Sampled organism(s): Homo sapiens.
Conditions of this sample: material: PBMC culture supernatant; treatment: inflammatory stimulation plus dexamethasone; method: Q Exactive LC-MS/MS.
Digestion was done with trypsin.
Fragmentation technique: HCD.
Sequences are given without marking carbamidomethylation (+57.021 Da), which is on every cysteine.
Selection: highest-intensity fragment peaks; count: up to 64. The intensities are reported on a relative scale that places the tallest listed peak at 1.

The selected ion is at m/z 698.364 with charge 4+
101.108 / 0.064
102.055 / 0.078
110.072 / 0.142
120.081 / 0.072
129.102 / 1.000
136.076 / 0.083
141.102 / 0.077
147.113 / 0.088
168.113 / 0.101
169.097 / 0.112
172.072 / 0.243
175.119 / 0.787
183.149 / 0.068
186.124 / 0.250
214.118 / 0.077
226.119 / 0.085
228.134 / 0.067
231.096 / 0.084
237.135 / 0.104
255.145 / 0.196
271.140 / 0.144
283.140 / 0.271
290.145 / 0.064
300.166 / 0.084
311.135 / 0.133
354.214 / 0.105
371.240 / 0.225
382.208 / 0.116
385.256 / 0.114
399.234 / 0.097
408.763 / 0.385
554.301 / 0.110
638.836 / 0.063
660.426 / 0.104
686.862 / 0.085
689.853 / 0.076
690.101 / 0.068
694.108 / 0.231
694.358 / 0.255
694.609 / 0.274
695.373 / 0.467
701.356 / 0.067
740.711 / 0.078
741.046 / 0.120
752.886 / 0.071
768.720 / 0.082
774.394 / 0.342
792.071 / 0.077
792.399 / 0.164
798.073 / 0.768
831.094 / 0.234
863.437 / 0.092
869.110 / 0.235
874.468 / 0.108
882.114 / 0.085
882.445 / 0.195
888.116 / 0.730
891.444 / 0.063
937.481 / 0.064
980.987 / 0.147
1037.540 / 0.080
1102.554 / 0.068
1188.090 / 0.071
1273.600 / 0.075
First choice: KGNVATEISTERDLGQCDRFKPIR
Match confidence: very high, 99%
Mods: only the fixed ones
Molecular formula: C117H196N38O39S
Organism: Homo sapiens
Order not shown by the fragments: E7-R12, G15-D18, R19-K21, P22-I23
Peak annotations: 101.11 a1+ | 102.06 imm E | 120.08 imm F | 168.11 b2-H2O+ | 169.10 b2-NH3+ | 172.07 int. GN | 175.12 y1+ | 186.12 b2+ | 214.12 int. NV | 231.10 int. TE | 271.14 int. GNV | 283.14 b3-NH3+ | 300.17 b3+ | 371.24 a4+ | 382.21 b4-NH3+ | 385.26 y3+ | 399.23 b4+ | 408.76 y6++ | 638.84 y10++ | 686.86 y11-NH3++ | 694.11 precursor-NH3++++ | 694.36 precursor-NH3++++ M+1 | 694.61 precursor-NH3++++ M+2 | 695.37 y11++ | 701.36 b13++ | 740.71 y18+++ | 741.05 y18+++ M+1 | 752.89 y12++ | 774.39 y19+++ | 798.07 y20+++ | 831.09 y21+++ | 869.11 y22+++ | 888.12 y23+++ | 980.99 y16-NH3++ | 1188.09 y20-NH3++